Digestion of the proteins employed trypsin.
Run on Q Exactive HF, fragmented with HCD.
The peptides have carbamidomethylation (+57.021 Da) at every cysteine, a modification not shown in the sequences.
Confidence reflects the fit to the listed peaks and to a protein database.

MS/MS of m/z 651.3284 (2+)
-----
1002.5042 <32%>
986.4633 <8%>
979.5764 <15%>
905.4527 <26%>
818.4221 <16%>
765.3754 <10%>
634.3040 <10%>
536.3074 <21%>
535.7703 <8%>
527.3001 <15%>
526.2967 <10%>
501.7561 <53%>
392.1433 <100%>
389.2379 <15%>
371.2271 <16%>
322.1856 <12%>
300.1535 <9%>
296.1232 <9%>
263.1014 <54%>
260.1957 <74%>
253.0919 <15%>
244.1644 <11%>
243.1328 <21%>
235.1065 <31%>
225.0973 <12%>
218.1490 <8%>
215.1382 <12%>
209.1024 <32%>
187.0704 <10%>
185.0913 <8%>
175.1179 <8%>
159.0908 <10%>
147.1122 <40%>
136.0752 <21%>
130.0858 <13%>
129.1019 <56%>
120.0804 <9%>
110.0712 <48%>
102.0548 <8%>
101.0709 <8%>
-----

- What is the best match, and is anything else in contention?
  ADLPSSEGEVVAK - 0.99

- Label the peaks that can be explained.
  - 102.0548: imm. E
- 129.1019: y1-H2O+
- 130.0858: y1-NH3+
- 147.1122: y1+
- 187.0704: b2+
- 218.1490: y2+
- 300.1535: b3+
- 501.7561: y10++
- 818.4221: y8+
- 905.4527: y9+
- 1002.5042: y10+

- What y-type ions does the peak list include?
  y1, y2, y8, y9 and y10.

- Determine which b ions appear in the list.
  b2 and b3.

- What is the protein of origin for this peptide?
  3-hydroxyacyl-CoA dehydrogenase type-2 (LOC116304314, A0A6P8ISE0, Actinia tenebrosa), residues 36 to 48.

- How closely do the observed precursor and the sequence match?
  Compared with the calculated m/z (651.3328), the error amounts to -6.8 ppm.